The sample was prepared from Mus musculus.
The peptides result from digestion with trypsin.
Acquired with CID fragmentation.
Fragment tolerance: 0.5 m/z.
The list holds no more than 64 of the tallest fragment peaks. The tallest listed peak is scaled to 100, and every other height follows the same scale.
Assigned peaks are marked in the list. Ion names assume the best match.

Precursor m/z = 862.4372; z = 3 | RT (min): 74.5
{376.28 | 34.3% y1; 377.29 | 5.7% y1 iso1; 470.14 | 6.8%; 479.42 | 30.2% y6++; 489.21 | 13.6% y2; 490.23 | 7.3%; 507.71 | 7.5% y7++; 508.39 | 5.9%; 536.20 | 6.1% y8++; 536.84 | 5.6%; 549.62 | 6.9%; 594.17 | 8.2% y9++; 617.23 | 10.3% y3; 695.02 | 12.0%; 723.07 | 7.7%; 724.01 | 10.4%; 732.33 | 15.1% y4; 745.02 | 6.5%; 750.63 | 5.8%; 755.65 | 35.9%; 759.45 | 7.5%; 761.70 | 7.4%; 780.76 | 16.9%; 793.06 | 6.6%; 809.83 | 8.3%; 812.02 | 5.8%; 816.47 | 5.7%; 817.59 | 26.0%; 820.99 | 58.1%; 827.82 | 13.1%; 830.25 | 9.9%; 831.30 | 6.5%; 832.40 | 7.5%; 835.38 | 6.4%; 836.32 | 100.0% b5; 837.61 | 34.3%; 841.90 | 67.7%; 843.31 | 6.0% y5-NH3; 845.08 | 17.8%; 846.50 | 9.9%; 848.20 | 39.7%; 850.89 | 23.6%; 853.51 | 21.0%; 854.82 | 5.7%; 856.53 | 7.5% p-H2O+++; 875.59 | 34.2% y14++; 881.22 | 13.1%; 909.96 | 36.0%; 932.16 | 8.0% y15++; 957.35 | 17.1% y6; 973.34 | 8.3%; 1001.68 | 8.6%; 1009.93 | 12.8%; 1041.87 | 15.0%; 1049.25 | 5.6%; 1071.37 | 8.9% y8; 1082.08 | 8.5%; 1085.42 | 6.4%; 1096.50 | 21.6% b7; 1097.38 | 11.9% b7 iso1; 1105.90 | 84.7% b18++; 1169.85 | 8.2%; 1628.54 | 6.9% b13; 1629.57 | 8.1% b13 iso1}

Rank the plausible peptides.
1) (tmt)-YGC(cam)ILPYSSEDGGPQDQLK(tmt) [confident]

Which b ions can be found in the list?
b5, b7, b13 and b18.